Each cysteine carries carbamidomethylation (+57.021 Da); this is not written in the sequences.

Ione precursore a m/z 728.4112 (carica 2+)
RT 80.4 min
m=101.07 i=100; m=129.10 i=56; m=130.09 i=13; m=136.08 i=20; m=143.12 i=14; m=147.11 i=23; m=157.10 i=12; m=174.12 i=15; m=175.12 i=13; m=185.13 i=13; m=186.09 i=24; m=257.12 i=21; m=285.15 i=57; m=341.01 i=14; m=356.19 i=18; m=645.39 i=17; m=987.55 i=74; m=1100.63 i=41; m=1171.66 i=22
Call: VGQAIDNLLSNAIK (fairly high, 90%)
Modified residues: none | Formula: C63H110N18O21 | Precursor error: -1.0 ppm | Bonds covered: 5 of 13 | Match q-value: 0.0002 | Observed mass: 1454.808 Da | Residues whose order the peaks leave open: V1-G2, I5-L8, L9-I13
Annotated peaks: 101.07: immonium Q | 129.10: a2 | 130.09: y1-NH3 | 147.11: y1 | 157.10: b2 | 185.13: int(AI) | 186.09: int(GQ) | 257.12: int(GQA) | 285.15: b3 | 356.19: b4 | 645.39: y6 | 1100.63: y10 | 1171.66: y11

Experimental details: The material is from Microbacterium sp. Experimental condition: strain: HG3. Digestion: trypsin. Acquired on Q Exactive HF.